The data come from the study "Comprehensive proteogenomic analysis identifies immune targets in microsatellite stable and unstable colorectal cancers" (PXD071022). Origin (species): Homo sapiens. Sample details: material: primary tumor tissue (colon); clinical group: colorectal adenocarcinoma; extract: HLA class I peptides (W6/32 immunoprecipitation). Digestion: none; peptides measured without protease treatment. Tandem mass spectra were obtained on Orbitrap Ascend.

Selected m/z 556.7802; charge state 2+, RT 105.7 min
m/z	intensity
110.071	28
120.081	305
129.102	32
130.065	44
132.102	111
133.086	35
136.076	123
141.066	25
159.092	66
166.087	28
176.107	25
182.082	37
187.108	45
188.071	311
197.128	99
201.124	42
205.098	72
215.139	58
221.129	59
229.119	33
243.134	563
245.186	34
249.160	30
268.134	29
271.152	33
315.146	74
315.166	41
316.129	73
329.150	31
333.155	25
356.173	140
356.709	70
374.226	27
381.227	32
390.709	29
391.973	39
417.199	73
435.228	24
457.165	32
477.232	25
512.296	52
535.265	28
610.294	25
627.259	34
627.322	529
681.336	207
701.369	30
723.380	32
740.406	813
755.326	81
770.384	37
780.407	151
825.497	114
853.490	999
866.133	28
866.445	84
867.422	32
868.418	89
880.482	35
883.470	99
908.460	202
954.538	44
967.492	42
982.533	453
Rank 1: FPEVHLGQW, probable, 90%; AHFPLDVQW, outside chance, 5%
Error: +0.7 ppm | Share of listed intensity explained: 16% | Cleavages seen: 5 of 8 | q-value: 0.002 | Species: Homo sapiens | Residues whose order the peaks leave open: F1-P2, E3-H5
Matched peaks, assuming the first: H immonium = 110.071; F immonium = 120.081; W immonium = 159.092; y(1) = 205.098; y(2)-H2O = 315.146; y(2)-NH3 = 316.129; y(2) = 333.155; b(7)++ = 390.709; b(5) = 610.294; b(6) = 723.380; b(7) = 780.407; y(7) = 868.418; b(8) = 908.460